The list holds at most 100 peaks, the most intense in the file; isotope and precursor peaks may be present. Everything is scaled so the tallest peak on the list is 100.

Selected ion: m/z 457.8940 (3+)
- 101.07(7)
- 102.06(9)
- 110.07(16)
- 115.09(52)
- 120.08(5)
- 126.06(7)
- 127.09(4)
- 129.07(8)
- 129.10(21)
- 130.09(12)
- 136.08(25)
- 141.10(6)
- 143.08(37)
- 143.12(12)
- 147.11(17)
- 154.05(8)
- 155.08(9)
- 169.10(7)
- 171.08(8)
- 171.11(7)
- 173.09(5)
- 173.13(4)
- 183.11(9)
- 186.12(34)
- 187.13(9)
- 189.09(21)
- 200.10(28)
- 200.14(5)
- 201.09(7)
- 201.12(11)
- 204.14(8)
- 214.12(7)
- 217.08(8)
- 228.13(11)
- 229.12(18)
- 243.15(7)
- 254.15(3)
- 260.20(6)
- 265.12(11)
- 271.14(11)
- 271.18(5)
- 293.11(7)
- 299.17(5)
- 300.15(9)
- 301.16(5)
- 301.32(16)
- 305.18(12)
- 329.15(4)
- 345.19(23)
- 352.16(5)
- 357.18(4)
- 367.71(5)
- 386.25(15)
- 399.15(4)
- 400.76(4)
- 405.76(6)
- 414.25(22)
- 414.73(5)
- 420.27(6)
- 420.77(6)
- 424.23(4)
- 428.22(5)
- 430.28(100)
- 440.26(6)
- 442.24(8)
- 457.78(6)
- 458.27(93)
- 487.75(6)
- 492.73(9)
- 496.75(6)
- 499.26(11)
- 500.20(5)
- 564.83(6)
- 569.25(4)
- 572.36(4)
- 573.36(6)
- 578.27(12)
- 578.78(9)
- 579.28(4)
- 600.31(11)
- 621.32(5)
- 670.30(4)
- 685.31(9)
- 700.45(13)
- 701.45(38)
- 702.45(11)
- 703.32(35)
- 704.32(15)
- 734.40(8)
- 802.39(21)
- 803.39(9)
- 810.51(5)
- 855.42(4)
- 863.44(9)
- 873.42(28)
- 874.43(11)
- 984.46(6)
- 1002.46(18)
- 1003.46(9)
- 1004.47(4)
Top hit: AAGAVEAVCTGHTGK, high
Modified residues: none; Chemical formula: C56H94N18O20S; Precursor mass error: -0.8 ppm; Backbone bonds with an ion: 13 of 14; From protein: Serine/threonine-protein phosphatase 6 regulatory subunit 2 (Ppp6r2, Q8R3Q2); Organism: Mus musculus; Precursor neutral mass: 1370.660 Da
What each peak is: 102.06 E immonium, 110.07 H immonium, 115.09 a2, 129.10 y1-H2O, 130.09 y1-NH3, 143.08 b2, 147.11 y1, 186.12 y2-H2O, 187.13 y2-H2O isotope, 200.10 b3, 204.14 y2, 228.13 internal GAV, 243.15 a4, 271.14 b4, 299.17 internal AGAV, 300.15 internal AVE, 305.18 y3, 352.16 y7++, 357.18 internal GAVE, 399.15 internal CTGH, 424.23 y4-H2O, 428.22 y9-H2O++, 442.24 y4, 492.73 y10-H2O++, 499.26 b6, 578.27 y12-NH3++, 600.31 y6, 685.31 y7-H2O, 703.32 y7, 704.32 y7 isotope, 802.39 y8, 855.42 y9-H2O, 873.42 b10, 874.43 b10 isotope, 984.46 y10-H2O, 1002.46 y10, 1003.46 y10 isotope, 1004.47 y10 2nd isotope

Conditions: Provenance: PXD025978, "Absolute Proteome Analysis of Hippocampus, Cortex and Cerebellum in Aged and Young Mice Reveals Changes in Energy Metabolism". The analysed material came from Mus musculus. Recorded for this sample: strain: C57BL/10J; extract: SDS lysate, MED FASP LysC and trypsin digest. Digestion: trypsin. Setup: Q Exactive HF, HCD.